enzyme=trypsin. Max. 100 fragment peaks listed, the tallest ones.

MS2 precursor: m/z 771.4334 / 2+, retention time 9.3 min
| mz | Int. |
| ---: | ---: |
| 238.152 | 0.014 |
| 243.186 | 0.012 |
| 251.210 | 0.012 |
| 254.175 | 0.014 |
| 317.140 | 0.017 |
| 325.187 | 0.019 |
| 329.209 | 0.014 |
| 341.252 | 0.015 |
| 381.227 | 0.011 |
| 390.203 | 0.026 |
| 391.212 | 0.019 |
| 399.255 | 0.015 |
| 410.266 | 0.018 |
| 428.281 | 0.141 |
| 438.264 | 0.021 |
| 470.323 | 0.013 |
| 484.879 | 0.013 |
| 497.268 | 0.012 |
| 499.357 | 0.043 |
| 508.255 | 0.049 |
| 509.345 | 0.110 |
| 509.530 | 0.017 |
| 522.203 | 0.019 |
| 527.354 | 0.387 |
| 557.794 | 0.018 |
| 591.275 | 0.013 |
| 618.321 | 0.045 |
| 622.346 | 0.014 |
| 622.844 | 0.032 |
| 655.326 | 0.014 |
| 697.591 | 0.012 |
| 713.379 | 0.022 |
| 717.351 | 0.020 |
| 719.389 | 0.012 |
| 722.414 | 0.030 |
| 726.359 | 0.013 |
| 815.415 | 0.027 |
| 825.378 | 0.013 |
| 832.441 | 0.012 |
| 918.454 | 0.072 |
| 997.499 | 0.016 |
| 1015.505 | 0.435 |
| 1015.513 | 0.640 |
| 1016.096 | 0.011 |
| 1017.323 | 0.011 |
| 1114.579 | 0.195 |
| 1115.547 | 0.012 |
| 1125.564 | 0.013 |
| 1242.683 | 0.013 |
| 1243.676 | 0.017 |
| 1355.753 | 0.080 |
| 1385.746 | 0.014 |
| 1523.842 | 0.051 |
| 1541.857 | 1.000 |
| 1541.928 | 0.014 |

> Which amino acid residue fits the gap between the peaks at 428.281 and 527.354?
Between the peaks lies a gap of 99.073, matching valine (V), for which the residue mass is 99.068.

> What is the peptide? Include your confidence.
VSLKVPSNVVEGSAR (prob. 0.99)

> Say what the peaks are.
341.252,LKV internal
390.203,y4
410.266,b4-H2O
428.281,b4
497.268,PSNVV internal
499.357,a5
508.255,y10^2
509.345,b5-H2O
527.354,b5
557.794,y11^2
618.321,y6
713.379,y14-NH3^2
918.454,y9
997.499,y10-H2O
1015.513,y10
1114.579,y11
1242.683,y12
1243.676,y12 13C
1355.753,y13
1541.857,precursor